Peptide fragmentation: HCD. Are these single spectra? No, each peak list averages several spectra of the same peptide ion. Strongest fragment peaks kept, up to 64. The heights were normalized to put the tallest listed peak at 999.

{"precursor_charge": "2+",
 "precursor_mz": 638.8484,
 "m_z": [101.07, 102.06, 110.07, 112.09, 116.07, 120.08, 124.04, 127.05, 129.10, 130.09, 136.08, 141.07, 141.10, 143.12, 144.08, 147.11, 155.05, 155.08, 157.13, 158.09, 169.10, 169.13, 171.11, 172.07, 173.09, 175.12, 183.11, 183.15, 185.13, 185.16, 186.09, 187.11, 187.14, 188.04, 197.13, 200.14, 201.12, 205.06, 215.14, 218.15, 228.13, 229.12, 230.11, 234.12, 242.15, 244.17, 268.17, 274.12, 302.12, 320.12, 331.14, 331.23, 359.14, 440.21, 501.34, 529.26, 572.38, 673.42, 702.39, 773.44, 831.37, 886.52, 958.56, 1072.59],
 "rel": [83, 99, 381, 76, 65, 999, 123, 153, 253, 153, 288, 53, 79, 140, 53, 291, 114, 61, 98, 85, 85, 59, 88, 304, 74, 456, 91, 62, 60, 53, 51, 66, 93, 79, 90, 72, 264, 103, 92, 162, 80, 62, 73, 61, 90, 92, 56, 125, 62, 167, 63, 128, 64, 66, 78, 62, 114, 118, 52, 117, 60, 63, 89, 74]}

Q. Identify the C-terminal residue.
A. It is lysine (K).

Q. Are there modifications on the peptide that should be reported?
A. None to report.

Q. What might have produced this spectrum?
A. GNFGDLTAGLLAK
Reliability: 0.99
Alternatives: n/a

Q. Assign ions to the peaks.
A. F immonium (120.08); y1-H2O (129.10); y1-NH3 (130.09); a2 (144.08); y1 (147.11); b2-NH3 (155.05); b2 (172.07); y2-H2O (200.14); y2-NH3 (201.12); y2 (218.15); internal TAG (230.11); internal AGL (242.15); b3-NH3 (302.12); internal FGD (320.12); y3 (331.23); b4-NH3 (359.14); y5 (501.34); y6 (572.38); y7 (673.42); y10 (958.56)